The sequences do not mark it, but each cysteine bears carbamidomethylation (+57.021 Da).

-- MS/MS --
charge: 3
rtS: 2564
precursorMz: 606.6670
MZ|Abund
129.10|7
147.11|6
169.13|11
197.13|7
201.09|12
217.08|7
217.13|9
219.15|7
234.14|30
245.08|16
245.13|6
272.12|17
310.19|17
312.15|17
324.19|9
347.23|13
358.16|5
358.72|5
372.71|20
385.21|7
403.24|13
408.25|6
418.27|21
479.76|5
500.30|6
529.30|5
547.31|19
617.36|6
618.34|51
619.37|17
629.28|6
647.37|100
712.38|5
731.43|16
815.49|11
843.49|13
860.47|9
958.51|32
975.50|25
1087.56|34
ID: VFRPFPVDELAQ(+0.98)ALSK
Estimated confidence: almost certain
Modifications: deamidation on Q12
Molecular formula: C85H132N20O24
Matched intensity: 93%
Cleavages seen: 13 of 15
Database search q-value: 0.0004
From protein: Pyruvate flavodoxin/ferredoxin oxidoreductase domain protein (Cthe_2392, A3DI15)
Protein positions: 297-312
Protein's organism: Acetivibrio thermocellus
Precursor neutral mass: 1816.979 Da
Order not fixed by the main ion series: V1-R3
Peak assignments:
y1-18: 129.10
y1: 147.11
internal-PV-28: 169.13
internal-PV: 197.13
internal-AQ(+0.98): 201.09
internal-DE-28: 217.08
internal-PF-28: 217.13
a2: 219.15
y2: 234.14
internal-DE: 245.08
internal-PF: 245.13
internal-AQ(+0.98)A: 272.12
internal-PVD: 312.15
b5^2: 324.19
y3: 347.23
internal-DEL: 358.16
b6^2: 372.71
internal-LAQ(+0.98)A: 385.21
b3: 403.24
y4: 418.27
b8^2: 479.76
b4: 500.30
y5-18: 529.30
y5: 547.31
y6: 618.34
a5: 619.37
b5: 647.37
y7: 731.43
a7: 815.49
b7: 843.49
y8: 860.47
b8: 958.51
y9: 975.50
b9: 1087.56

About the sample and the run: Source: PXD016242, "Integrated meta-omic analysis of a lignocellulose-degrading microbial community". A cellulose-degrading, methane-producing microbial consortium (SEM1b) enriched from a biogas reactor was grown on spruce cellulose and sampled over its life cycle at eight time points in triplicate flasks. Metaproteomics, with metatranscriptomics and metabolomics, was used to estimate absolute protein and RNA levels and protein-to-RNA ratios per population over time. Sample conditions: organism: SEM1b microbial consortium (Ruminiclostridium thermocellum, Coprothermobacter proteolyticus, Methanothermobacter thermautotrophicus and others); material: cells from culture; medium: spruce cellulose medium; time: 13 h. Protease: trypsin. Setup: Q Exactive, HCD.